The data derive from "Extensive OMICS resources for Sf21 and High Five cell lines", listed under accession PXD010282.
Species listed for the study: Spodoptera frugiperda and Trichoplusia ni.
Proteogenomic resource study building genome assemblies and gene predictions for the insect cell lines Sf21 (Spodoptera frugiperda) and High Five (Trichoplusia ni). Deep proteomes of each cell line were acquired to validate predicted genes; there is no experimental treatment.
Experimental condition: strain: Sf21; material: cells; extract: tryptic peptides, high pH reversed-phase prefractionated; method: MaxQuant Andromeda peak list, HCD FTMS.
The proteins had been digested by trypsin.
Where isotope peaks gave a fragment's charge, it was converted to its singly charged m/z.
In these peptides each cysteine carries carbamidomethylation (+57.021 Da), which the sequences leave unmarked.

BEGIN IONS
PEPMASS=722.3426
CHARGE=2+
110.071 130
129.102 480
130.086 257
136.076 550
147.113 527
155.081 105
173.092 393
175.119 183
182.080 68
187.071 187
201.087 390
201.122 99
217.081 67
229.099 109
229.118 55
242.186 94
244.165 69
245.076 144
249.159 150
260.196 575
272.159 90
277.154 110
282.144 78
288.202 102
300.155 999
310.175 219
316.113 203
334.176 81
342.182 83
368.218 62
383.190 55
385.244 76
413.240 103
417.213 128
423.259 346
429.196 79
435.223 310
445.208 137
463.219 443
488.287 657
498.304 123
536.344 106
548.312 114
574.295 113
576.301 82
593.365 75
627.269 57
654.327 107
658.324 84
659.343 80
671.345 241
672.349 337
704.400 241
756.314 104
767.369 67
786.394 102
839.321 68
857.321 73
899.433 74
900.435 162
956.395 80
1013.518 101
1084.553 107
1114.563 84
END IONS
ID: AEEDTSSHVPMLK [secure, 99%]
Formula: C60H98N16O23S
Theoretical neutral mass: 1442.6711 Da
Precursor mass error: -0.3 ppm
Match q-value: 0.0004
Protein: Patronin-like isoform X1 (LOC118273629, A0A9R0DSF2)
Species: Spodoptera frugiperda
Measured neutral mass: 1442.671 Da
Residues whose order the peaks leave open: A1-E2, D4-H8, P10-M11
Ions assigned: 110.071 (imm H); 129.102 (y1-H2O+); 130.086 (y1-NH3+); 147.113 (y1+); 173.092 (a2+); 201.087 (b2+); 242.186 (y2-H2O+); 260.196 (y2+); 342.182 (PML internal); 488.287 (y4+); 839.321 (b8-H2O+); 857.321 (b8+); 956.395 (b9+); 1114.563 (y10+)